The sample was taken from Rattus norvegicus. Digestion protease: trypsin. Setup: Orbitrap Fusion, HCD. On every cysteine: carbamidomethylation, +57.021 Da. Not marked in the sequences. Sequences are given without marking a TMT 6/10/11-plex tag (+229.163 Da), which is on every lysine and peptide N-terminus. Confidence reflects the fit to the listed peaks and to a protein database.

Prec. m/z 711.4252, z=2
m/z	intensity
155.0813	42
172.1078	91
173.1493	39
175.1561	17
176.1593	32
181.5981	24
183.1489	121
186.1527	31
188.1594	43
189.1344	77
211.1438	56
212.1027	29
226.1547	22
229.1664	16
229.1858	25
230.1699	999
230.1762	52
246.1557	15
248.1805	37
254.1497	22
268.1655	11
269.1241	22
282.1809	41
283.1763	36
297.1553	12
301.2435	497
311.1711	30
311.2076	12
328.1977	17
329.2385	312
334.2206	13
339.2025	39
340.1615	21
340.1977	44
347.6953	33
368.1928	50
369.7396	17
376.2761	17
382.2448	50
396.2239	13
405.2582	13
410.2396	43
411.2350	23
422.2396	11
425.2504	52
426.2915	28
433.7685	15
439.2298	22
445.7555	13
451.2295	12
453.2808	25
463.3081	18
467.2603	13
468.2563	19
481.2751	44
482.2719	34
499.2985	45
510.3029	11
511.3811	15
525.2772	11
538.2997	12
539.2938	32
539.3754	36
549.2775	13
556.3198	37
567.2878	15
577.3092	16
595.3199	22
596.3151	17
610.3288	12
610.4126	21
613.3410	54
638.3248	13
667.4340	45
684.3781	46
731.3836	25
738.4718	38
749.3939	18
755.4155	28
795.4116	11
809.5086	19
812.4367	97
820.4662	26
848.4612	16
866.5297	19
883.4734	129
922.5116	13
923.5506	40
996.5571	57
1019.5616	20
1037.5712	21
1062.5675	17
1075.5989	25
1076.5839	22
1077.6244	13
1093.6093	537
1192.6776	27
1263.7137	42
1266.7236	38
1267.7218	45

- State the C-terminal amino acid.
  Arginine, written R.

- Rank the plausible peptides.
  VPLAGAAGGPGIGR - firm

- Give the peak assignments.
  499.2985 y5+, 556.3198 y6+, 613.3410 y7+, 684.3781 y8+, 755.4155 y9+, 812.4367 y10+, 883.4734 y11+, 996.5571 y12+, 1093.6093 y13+, 329.2385 b1+, 426.2915 b2+, 539.3754 b3+, 610.4126 b4+, 667.4340 b5+, 738.4718 b6+, 809.5086 b7+, 866.5297 b8+, 923.5506 b9+, 1077.6244 b11+, 328.1977 y3-NH3+, 482.2719 y5-NH3+, 539.2938 y6-NH3+, 596.3151 y7-NH3+, 795.4116 y10-NH3+, 1076.5839 y13-NH3+, 301.2435 a1+, 511.3811 a3+, 155.0813 int. GP, 183.1489 int. PL-CO, 211.1438 int. PL, 212.1027 int. GGP, 268.1655 int. PGI, 269.1241 int. GGPG, 282.1809 int. PLA, 339.2025 int. PLAG, 410.2396 int. PLAGA, 481.2751 int. PLAGAA, 230.1699 tag ion